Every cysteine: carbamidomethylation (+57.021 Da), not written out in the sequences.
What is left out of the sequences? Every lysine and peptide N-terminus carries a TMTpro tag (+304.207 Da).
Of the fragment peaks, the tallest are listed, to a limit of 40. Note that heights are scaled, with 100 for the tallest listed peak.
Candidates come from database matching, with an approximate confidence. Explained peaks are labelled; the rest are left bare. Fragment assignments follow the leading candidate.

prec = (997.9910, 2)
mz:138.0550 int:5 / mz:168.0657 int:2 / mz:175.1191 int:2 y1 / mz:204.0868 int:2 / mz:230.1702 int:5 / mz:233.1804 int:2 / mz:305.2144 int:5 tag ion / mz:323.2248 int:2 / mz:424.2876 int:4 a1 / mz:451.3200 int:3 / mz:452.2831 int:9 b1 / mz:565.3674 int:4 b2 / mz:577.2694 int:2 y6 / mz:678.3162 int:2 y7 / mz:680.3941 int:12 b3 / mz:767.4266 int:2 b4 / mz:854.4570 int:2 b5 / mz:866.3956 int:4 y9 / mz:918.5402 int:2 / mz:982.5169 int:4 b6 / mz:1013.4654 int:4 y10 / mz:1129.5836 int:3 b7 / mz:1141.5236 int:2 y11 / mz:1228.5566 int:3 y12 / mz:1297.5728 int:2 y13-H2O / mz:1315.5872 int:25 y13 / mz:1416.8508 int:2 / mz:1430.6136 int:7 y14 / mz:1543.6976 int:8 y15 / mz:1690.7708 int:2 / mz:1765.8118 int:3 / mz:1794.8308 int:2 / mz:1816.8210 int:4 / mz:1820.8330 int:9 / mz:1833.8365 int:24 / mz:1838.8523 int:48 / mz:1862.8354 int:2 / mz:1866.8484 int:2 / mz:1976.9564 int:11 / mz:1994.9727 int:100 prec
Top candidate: FLDSSQFSTTGNSSGR, probability 99%
Molecular formula: C78[13C]7H132N22[15N]2O31; Cleavages seen: 10 of 15; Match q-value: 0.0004; Protein: Exocyst complex component Sec8 (LOC103055627, A0A9F2WED5); Protein positions: 141-156; Neutral mass: 1993.967 Da; Residues whose order the peaks leave open: S8-T9, G11-G15

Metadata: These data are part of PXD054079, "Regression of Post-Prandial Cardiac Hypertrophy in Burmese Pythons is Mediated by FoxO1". The sample was obtained from Python bivittatus. Sample conditions: material: heart ventricle tissue; mixed: pooled feeding timepoints (TMT multiplex). The enzyme used for digestion was trypsin. Data were collected on Q Exactive HF-X. Charge deconvolution was applied to those fragments whose charge was readable.